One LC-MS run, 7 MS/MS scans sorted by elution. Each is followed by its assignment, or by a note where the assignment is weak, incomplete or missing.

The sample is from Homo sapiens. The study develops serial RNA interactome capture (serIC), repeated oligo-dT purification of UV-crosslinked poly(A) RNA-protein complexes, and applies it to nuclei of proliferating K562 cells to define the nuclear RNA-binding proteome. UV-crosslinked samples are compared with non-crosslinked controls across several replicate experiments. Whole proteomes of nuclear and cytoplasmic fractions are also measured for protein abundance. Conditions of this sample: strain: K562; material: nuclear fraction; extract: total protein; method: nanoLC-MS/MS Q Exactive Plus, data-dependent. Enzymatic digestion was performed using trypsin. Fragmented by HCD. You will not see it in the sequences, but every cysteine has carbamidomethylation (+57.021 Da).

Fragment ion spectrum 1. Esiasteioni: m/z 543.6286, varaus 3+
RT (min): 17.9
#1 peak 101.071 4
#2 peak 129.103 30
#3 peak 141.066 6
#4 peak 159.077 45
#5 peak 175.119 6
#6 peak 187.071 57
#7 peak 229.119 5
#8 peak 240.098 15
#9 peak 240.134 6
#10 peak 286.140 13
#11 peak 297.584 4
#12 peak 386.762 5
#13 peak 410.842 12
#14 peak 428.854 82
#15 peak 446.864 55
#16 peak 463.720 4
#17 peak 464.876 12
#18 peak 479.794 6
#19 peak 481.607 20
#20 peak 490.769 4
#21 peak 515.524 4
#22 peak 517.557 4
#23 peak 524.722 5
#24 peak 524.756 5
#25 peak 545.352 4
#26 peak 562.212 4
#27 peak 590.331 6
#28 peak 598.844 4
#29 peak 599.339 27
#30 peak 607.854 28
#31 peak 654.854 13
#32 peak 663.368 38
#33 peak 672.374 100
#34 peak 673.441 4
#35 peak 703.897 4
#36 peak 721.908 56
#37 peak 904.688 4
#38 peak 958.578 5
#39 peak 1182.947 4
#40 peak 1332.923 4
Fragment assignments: {"y1 +R": 175.12, "y4 +KNK": 545.35, "y5 +K": 673.44, "y6++ +V": 386.76, "y8 +GE": 958.58, "y8++": 479.79, "y10++ +QQ": 607.85, "y11++ +E": 672.37, "y12++ +V": 721.91, "y12+++": 481.61, "b2 +DA": 187.07, "b3 +V": 286.14, "y10-H2O++": 598.84, "y10-NH3++": 599.34, "y11-H2O++": 663.37, "a2": 159.08, "VE internal": 229.12, "immonium Q": 101.07}
Candidate: DAVEQQGEVKKNKR [99%]
Taxon: Homo sapiens | Neutral mass: 1627.864 Da | Order taken from the database: D1-A2, G7-E8, K11-K13

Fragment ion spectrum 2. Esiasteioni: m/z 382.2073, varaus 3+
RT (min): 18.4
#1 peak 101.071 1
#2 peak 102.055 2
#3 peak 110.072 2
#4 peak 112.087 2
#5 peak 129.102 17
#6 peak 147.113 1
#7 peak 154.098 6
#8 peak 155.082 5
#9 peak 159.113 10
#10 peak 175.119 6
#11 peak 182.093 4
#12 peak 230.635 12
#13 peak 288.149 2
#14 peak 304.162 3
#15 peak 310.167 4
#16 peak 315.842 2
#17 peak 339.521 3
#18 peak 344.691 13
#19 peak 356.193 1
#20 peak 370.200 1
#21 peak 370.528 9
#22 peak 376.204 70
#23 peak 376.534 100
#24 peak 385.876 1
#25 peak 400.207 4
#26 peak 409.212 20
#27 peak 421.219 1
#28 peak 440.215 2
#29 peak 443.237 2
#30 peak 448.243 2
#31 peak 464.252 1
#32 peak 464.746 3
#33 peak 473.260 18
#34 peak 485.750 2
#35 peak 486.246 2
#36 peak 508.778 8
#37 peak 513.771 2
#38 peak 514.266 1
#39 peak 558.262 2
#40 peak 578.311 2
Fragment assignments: {"y1 +R": 175.12, "y2 +E": 304.16, "y3++ +R": 230.64, "y4++ +D": 288.15, "y5++ +L": 344.69, "y6++ +E": 409.21, "y7++ +K": 473.26, "y7+++": 315.84, "y8++ +A": 508.78, "y8+++": 339.52, "b8++": 485.75, "y3-NH3": 443.24, "y4-NH3": 558.26, "y6-H2O++": 400.21, "y7-H2O++": 464.25, "y7-NH3++": 464.75, "b2-H2O": 182.09, "b4-NH3": 440.22, "a1": 101.07, "parent-H2O+++": 376.20, "parent-NH3+++": 376.53, "ELDR internal": 514.27, "immonium E": 102.06, "immonium R-NH3": 112.09}
Candidate: QAKELDRER [99%]
Taxon: Homo sapiens | Neutral mass: 1143.600 Da | Order taken from the database: none

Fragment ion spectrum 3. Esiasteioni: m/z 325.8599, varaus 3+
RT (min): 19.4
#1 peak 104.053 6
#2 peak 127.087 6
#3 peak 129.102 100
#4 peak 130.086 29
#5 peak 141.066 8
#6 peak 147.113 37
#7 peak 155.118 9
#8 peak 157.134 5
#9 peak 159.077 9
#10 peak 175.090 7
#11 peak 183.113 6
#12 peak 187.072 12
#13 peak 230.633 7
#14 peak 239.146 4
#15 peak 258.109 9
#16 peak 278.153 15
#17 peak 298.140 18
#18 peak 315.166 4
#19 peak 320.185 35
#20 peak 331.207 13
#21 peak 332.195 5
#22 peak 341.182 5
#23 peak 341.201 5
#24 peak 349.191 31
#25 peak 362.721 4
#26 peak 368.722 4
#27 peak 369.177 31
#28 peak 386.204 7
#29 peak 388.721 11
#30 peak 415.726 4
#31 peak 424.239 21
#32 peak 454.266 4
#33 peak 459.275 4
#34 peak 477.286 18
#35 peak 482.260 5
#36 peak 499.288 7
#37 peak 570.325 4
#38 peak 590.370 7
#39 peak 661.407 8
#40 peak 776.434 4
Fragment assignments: {"y1 +K": 147.11, "y2 +M": 278.15, "y3 +A": 349.19, "y4 +K": 477.29, "y4++": 239.15, "y5 +L": 590.37, "y6 +A": 661.41, "y6++": 331.21, "y7 +D": 776.43, "y7++": 388.72, "y8++ +A": 424.24, "b3 +KAD": 315.17, "b4 +A": 386.20, "b5 +L": 499.29, "y1-H2O": 129.10, "y1-NH3": 130.09, "y4-H2O": 459.28, "y4-NH3++": 230.63, "y8-NH3++": 415.73, "b2-NH3": 183.11, "b3-NH3": 298.14, "b4-NH3": 369.18, "b5-NH3": 482.26, "b7-NH3++": 341.20, "parent-NH3+++": 320.19, "AD-CO internal": 159.08, "AD internal": 187.07, "ADA internal": 258.11, "immonium M": 104.05}
Candidate: KADALKAMK [99%]
Taxon: Homo sapiens | Neutral mass: 974.558 Da | Order taken from the database: none

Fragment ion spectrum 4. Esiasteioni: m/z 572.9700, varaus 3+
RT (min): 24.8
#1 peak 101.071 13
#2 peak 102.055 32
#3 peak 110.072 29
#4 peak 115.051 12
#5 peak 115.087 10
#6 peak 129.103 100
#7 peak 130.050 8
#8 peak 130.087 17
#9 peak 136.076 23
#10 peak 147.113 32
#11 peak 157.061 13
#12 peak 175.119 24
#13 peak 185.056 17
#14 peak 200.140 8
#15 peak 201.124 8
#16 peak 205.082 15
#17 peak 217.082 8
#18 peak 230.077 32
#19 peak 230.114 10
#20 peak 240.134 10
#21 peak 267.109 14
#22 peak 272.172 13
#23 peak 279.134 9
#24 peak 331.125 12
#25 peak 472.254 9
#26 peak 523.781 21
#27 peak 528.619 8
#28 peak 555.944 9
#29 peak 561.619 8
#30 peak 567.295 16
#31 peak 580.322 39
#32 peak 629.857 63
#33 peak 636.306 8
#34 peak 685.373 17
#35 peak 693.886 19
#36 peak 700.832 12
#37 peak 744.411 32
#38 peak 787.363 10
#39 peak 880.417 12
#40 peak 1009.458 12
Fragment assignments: {"y1 +K": 147.11, "y8++": 523.78, "y9++ +L": 580.32, "y10++ +V": 629.86, "y11++ +Q": 693.89, "y12++ +T": 744.41, "b2 +NN(+0.98)": 230.08, "b3 +T": 331.13, "y1-H2O": 129.10, "y1-NH3": 130.09, "y11-NH3++": 685.37, "parent-NH3+++": 567.30, "immonium Q": 101.07}
Candidate: NN(+0.98)TQVLINCRNNKK [45%]; or N(+0.98)NTQVLINCRNNKK [40%]
The peaks do not settle the modification site.
Taxon: Homo sapiens | Neutral mass: 1715.888 Da

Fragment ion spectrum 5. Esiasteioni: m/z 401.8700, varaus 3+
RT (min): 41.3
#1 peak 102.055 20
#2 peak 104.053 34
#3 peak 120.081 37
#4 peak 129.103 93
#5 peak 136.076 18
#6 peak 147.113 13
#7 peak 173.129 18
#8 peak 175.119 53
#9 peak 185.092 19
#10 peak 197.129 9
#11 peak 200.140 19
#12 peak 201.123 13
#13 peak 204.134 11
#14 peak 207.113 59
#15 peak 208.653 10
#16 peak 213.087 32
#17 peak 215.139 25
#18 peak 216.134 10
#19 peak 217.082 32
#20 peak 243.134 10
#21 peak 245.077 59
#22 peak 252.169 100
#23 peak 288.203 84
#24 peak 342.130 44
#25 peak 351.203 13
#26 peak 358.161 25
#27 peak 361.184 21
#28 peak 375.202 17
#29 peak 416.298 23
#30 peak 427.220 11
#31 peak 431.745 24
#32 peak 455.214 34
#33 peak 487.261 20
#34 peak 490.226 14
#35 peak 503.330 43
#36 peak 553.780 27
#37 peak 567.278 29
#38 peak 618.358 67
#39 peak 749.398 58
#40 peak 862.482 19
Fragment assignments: {"y1 +R": 175.12, "y2 +L": 288.20, "y3 +K": 416.30, "y3++": 208.65, "y4 +S": 503.33, "y4++": 252.17, "y5 +D": 618.36, "y6 +M": 749.40, "y6++": 375.20, "y7 +L": 862.48, "y7++": 431.75, "y9++ +DE": 553.78, "b2 +PD": 213.09, "b3 +E": 342.13, "b4 +L": 455.21, "y3-NH3++": 200.14, "y8-H2O++": 487.26, "a2": 185.09, "a4": 427.22, "EL-CO internal": 215.14, "SK internal": 216.13, "DE-CO internal": 217.08, "EL internal": 243.13, "DE internal": 245.08, "DEL internal": 358.16, "immonium E": 102.06, "immonium M": 104.05}
Candidate: PDELMDSKLR [90%]
Taxon: Homo sapiens | Neutral mass: 1202.588 Da | Order taken from the database: none

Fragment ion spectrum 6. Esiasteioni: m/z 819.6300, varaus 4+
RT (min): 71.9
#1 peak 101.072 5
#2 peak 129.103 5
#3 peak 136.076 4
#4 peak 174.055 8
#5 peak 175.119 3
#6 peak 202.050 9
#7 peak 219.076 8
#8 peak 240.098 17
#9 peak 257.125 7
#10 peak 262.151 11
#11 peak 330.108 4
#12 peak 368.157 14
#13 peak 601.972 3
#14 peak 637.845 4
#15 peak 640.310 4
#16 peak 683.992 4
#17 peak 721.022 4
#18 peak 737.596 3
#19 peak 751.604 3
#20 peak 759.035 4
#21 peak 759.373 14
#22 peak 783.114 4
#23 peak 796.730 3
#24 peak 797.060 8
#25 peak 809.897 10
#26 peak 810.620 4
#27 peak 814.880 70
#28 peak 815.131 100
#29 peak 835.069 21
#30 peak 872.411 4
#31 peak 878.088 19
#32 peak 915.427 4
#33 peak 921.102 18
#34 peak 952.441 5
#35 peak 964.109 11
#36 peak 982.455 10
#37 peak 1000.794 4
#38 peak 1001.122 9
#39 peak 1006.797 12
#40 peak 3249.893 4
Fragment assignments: {"y1 +R": 175.12, "y2 +S": 262.15, "y17+++": 601.97, "y18+++ +D": 640.31, "y20+++ +LE": 721.02, "y21+++ +N": 759.04, "y22+++ +L": 796.73, "y23+++ +D": 835.07, "y24+++ +E": 878.09, "y25+++ +E": 921.10, "y26+++ +E": 964.11, "y27+++ +Q": 1006.80, "b2 +QQ": 257.13, "b2-NH3": 240.10, "b3-NH3": 368.16, "a1": 101.07, "parent-H2O++++": 814.88, "parent-NH3++++": 815.13, "y21+++ 13C": 759.37, "y22+++ 13C": 797.06}
Candidate: QQQEEEDLNLEDRGEETVLGGGTREAESR picked at isotope +1 [40%]; or QQQEEEDLN(+0.98)LEDRGEETVLGGGTREAESR [35%]; or QQQ(+0.98)EEEDLNLEDRGEETVLGGGTREAESR [15%]
Taxon: Homo sapiens | Neutral mass: 3274.491 Da (M+1 peak)

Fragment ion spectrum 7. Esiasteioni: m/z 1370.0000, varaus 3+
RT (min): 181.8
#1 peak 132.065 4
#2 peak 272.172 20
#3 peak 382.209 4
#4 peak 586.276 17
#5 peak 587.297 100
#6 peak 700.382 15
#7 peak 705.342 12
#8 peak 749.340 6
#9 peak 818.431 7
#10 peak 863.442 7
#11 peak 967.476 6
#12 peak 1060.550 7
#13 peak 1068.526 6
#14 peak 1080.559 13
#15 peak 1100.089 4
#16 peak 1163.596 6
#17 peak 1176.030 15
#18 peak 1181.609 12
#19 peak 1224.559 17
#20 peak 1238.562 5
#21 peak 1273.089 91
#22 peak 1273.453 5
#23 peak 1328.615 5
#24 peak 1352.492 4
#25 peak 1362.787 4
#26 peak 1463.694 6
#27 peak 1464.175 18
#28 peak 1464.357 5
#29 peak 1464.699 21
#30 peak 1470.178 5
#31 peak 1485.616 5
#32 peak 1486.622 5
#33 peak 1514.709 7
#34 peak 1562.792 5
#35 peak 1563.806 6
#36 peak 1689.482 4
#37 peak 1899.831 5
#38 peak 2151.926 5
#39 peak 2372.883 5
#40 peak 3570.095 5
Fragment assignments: {"y2 +PR": 272.17, "y5 +PSM": 587.30, "y6 +L": 700.38, "y7 +Y": 863.44, "y11": 1238.56, "y13 +SC": 1485.62, "y21++": 1176.03, "y22++ +P": 1224.56, "y23++ +P": 1273.09, "y27++": 1463.69, "b6": 705.34, "b7 +I": 818.43, "b9 +YV": 1080.56, "b10 +T": 1181.61, "b14": 1562.79, "y24-NH3++": 1328.62, "b10-H2O": 1163.60, "PGVQ internal": 382.21, "y13 13C": 1486.62, "b14 13C": 1563.81}
Candidate: LLEGYEIYVTPGVQPPPPQMGEIISCCGGTYLPSMPR picked at isotope +1 [80%]; or LLEGYEIYVTPGVQ(+0.98)PPPPQMGEIISCCGGTYLPSMPR [10%]
The extra dalton could be deamidation or an isotope peak.
Taxon: Homo sapiens | Neutral mass: 4106.978 Da (M+1 peak)